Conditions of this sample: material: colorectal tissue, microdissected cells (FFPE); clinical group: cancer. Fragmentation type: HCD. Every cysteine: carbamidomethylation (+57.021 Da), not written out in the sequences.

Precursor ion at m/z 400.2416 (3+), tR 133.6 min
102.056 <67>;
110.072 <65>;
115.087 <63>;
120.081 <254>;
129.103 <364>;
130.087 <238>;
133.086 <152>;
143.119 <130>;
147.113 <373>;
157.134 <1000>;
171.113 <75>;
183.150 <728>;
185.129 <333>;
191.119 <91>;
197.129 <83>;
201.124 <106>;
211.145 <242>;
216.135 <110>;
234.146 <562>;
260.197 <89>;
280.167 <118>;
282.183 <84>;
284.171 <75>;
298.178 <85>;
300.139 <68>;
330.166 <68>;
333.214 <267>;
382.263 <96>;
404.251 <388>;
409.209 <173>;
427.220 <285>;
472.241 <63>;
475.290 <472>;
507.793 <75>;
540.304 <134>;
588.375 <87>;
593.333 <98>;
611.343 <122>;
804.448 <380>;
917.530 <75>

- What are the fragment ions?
  102.056 (imm. E), 129.103 (y1-H2O), 130.087 (y1-NH3), 143.119 (int. AV-CO), 147.113 (y1), 157.134 (a2), 171.113 (int. AV), 183.150 (int. LP-CO), 185.129 (b2), 201.124 (int. IS), 211.145 (int. LP), 216.135 (y2-H2O), 234.146 (y2), 280.167 (int. PIS-H2O), 282.183 (b3), 298.178 (int. PIS), 330.166 (int. ISE), 333.214 (y3), 404.251 (y4), 427.220 (int. PISE), 475.290 (y5), 507.793 (y10^2+), 540.304 (int. PISEI), 588.375 (y6), 593.333 (b6-H2O), 611.343 (b6), 804.448 (y8), 917.530 (y9)

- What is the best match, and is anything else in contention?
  {"ALPISEIAAVSK": 0.99}

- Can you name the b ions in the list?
  b2, b3 and b6.

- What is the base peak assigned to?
  The peak at m/z 157.134 is a2: the first 2 residues (AL), charge 1+, minus CO.

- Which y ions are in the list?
  y1, y2, y3, y4, y5, y6, y8, y9 and y10.